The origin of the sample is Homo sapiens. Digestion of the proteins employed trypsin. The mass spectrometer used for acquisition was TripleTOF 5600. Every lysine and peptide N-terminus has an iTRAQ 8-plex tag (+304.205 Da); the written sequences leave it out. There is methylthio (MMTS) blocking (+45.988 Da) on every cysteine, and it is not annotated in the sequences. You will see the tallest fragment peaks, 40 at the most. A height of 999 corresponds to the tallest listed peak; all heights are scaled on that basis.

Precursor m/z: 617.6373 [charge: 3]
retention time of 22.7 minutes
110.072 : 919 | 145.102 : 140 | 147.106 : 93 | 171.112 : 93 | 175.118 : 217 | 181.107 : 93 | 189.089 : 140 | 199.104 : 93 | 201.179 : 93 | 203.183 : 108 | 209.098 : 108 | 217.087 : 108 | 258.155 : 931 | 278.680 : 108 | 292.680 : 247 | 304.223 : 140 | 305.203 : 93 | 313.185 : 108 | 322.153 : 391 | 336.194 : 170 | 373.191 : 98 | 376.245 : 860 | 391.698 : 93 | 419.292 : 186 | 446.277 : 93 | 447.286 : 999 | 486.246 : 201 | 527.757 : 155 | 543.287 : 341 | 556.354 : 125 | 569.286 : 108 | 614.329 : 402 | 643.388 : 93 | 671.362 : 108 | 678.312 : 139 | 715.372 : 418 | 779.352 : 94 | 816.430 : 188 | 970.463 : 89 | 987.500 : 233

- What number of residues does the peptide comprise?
  Its length is 15 residues.

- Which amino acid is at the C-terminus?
  R, that is, arginine.

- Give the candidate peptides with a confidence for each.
  AAHSEGNTTAGLDM(ox)R, probability 99%

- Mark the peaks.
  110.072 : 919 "H immonium" | 145.102 : 140 "unassigned" | 147.106 : 93 "unassigned" | 171.112 : 93 "internal GL" | 175.118 : 217 "y1" | 181.107 : 93 "unassigned" | 189.089 : 140 "unassigned" | 199.104 : 93 "unassigned" | 201.179 : 93 "unassigned" | 203.183 : 108 "unassigned" | 209.098 : 108 "unassigned" | 217.087 : 108 "unassigned" | 258.155 : 931 "y2-CH4SO" | 278.680 : 108 "unassigned" | 292.680 : 247 "b3++" | 304.223 : 140 "unassigned" | 305.203 : 93 "unassigned" | 313.185 : 108 "unassigned" | 322.153 : 391 "y2" | 336.194 : 170 "b4++" | 373.191 : 98 "unassigned" | 376.245 : 860 "b1" | 391.698 : 93 "unassigned" | 419.292 : 186 "a2" | 446.277 : 93 "unassigned" | 447.286 : 999 "b2" | 486.246 : 201 "b7++" | 527.757 : 155 "b8-H2O++" | 543.287 : 341 "y5-CH4SO" | 556.354 : 125 "a3" | 569.286 : 108 "unassigned" | 614.329 : 402 "y6-CH4SO" | 643.388 : 93 "unassigned" | 671.362 : 108 "unassigned" | 678.312 : 139 "y6" | 715.372 : 418 "y7-CH4SO" | 779.352 : 94 "unassigned" | 816.430 : 188 "unassigned" | 970.463 : 89 "unassigned" | 987.500 : 233 "unassigned"

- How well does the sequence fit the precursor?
  Error in ppm: +0.3 (calculated m/z 617.6371).

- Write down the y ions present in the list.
  y1, y2 and y6.

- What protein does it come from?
  T-complex protein 1 subunit beta (CCT2, P78371), residues 467 to 481.